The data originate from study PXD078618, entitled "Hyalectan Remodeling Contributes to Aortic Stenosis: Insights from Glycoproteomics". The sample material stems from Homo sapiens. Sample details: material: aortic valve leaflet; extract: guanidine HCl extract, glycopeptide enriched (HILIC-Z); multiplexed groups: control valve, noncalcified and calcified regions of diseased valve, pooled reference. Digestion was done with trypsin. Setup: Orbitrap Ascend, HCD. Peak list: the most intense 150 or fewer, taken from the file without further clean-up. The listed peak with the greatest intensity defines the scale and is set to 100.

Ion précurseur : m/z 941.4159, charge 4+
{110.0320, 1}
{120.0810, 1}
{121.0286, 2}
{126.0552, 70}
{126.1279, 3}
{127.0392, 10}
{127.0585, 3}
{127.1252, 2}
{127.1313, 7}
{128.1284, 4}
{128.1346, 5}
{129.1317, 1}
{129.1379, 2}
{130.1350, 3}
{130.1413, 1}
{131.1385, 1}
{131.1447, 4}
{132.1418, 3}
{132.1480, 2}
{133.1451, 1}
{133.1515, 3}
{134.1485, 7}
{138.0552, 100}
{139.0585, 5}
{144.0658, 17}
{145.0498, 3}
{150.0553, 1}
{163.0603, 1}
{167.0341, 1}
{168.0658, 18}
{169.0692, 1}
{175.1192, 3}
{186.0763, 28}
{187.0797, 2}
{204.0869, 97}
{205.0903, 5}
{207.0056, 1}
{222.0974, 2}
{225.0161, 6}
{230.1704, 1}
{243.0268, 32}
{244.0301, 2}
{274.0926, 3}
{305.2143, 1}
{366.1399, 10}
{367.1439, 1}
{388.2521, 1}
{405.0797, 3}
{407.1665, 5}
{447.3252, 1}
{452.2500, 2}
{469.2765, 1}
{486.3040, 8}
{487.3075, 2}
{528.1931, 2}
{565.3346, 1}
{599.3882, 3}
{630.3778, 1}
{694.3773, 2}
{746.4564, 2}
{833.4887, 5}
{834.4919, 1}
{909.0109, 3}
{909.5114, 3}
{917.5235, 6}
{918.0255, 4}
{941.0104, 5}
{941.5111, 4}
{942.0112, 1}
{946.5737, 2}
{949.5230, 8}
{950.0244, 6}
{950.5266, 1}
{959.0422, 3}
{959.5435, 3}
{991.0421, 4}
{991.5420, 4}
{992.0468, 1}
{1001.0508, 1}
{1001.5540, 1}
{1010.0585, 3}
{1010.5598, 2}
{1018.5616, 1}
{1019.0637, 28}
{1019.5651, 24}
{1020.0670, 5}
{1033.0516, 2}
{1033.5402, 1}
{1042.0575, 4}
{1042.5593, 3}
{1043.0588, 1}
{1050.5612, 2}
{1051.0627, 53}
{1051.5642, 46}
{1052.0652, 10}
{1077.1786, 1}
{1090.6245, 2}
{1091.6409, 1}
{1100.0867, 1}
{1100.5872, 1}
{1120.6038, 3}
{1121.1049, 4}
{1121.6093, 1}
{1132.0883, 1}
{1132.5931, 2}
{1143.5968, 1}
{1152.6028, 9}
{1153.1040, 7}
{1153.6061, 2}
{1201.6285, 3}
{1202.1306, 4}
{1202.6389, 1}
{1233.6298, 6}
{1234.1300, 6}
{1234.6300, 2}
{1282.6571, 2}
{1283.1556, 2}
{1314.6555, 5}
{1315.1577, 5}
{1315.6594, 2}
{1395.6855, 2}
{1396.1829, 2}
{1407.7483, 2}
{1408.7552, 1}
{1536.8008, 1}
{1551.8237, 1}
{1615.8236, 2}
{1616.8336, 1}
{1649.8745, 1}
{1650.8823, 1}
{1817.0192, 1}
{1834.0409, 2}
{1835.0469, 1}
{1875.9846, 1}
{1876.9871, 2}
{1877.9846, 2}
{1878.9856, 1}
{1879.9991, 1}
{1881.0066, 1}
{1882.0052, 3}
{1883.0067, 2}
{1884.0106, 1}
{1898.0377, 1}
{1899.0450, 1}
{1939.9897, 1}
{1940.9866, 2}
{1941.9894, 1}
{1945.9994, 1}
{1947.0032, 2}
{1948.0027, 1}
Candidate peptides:
- [+304.2071]-M[+15.9949]IENGSLSFLPTLR plus an N-glycan near 1865 Da; its composition is open (prob. 0.90)
Interpreted peaks: 175.1192 y1, 486.3040 y4, 599.3882 y5, 746.4564 y6, 833.4887 y7, 946.5737 y8, 1090.6245 y10, 452.2500 b1, 565.3346 b2, 694.3773 b3, 469.2765 y4-NH3, 630.3778 b3-CH4SO, 1001.5540 b7-CH4SO, 138.0552 HexNAc fragment oxonium, 144.0658 HexNAc fragment oxonium, 168.0658 HexNAc-2H2O oxonium, 186.0763 HexNAc-H2O oxonium, 204.0869 HexNAc oxonium, 366.1399 HexHexNAc oxonium, 528.1931 Hex2HexNAc oxonium, 949.5230 Y0 2+, 1051.0627 Y1 2+, 1233.6298 Y3 2+, 1314.6555 Y4 2+, 1395.6855 Y5 2+, 1898.0377 Y0, 305.2143 whole tag, 126.1279 reporter ion, 127.1252 reporter ion, 127.1313 reporter ion, 128.1284 reporter ion, 128.1346 reporter ion, 129.1317 reporter ion, 129.1379 reporter ion, 130.1350 reporter ion, 130.1413 reporter ion, 131.1385 reporter ion, 131.1447 reporter ion, 132.1418 reporter ion, 132.1480 reporter ion, 133.1451 reporter ion, 133.1515 reporter ion, 134.1485 reporter ion, 139.0585 HexNAc fragment oxonium isotope, 169.0692 HexNAc-2H2O oxonium isotope, 187.0797 HexNAc-H2O oxonium isotope, 205.0903 HexNAc oxonium isotope, 367.1439 HexHexNAc oxonium isotope, 487.3075 y4 isotope, 834.4919 y7 isotope, 950.0244 Y0 2+ isotope, 950.5266 Y0 2+ 2nd isotope, 1051.5642 Y1 2+ isotope, 1052.0652 Y1 2+ 2nd isotope, 1234.1300 Y3 2+ isotope, 1234.6300 Y3 2+ 2nd isotope, 1315.1577 Y4 2+ isotope, 1315.6594 Y4 2+ 2nd isotope, 1396.1829 Y5 2+ isotope, 1899.0450 Y0 isotope